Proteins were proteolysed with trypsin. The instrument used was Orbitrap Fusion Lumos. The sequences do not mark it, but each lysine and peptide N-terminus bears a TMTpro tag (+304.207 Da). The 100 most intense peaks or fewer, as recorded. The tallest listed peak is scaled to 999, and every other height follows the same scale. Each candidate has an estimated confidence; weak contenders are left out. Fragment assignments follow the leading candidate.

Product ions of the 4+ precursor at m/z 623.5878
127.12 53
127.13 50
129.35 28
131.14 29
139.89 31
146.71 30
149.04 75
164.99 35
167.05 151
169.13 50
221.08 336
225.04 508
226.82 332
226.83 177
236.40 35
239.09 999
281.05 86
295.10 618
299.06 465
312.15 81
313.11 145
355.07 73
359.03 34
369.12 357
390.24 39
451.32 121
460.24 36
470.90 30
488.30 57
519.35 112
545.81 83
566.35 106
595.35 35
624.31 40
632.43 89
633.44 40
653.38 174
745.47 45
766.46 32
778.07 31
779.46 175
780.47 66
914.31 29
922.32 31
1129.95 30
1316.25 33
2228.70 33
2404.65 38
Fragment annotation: 127.12 = reporter, 127.13 = reporter, 131.14 = reporter, 451.32 = y1, 519.35 = b2, 566.35 = y2, 632.43 = b3, 633.44 = b3 M+1, 653.38 = y3, 766.46 = y4, 779.46 = b4, 780.47 = b4 M+1
First choice: TIIM[Oxidation]PVDVFEMELSDK
Confidence: highly likely, 90%
Molecular formula: C99[13C]14H185N19[15N]4O34S2
Share of listed intensity explained: 17%
Backbone bonds with an ion: 7 of 15
Measured neutral mass: 2490.322 Da
Order taken from the database: T1-I2, P5-E12